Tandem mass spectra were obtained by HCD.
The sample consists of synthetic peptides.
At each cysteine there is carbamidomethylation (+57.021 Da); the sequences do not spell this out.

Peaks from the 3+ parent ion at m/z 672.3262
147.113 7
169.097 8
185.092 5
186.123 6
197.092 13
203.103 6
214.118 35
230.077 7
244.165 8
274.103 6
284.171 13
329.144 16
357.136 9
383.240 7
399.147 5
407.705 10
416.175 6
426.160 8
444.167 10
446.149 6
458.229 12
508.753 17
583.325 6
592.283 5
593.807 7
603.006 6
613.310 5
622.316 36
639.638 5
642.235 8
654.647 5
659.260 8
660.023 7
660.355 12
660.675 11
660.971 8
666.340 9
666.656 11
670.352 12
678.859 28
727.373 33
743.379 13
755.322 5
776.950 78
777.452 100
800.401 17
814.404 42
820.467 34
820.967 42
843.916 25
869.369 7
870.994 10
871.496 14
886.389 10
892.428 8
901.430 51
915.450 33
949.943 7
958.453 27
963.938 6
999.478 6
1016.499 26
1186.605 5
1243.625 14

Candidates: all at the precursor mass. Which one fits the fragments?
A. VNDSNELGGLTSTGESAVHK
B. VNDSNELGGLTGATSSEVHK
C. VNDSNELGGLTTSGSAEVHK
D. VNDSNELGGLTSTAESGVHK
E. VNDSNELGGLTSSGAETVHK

Choice C, VNDSNELGGLTTSGSAEVHK. Count of matched b and y ions: 25 for A, 23 for B, 28 for C, 24 for D and 23 for E.

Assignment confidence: near certain
Fragment assignments:
m/z 147.113: y1
m/z 185.092: internal TT-H2O
m/z 186.123: a2
m/z 197.092: b2-NH3
m/z 203.103: internal TT
m/z 214.118: b2
m/z 230.077: internal ND
m/z 284.171: y2
m/z 329.144: b3
m/z 383.240: y3
m/z 399.147: b4-NH3
m/z 407.705: y8²⁺
m/z 416.175: b4
m/z 446.149: internal DSNE
m/z 458.229: y9²⁺
m/z 508.753: y10²⁺
m/z 583.325: y5
m/z 593.807: y12²⁺
m/z 613.310: y13-H2O²⁺
m/z 622.316: y13²⁺
m/z 642.235: b6-NH3
m/z 659.260: b6
m/z 666.656: parent-NH3³⁺
m/z 670.352: y6
m/z 678.859: y14²⁺
m/z 727.373: y7
m/z 743.379: y15²⁺
m/z 755.322: b7-NH3
m/z 800.401: y16²⁺
m/z 814.404: y8
m/z 843.916: y17²⁺
m/z 869.369: b9-NH3
m/z 886.389: b9
m/z 892.428: y18-H2O²⁺
m/z 901.430: y18²⁺
m/z 915.450: y9
m/z 949.943: y19-NH3²⁺
m/z 958.453: y19²⁺
m/z 999.478: b10
m/z 1016.499: y10
m/z 1186.605: y12
m/z 1243.625: y13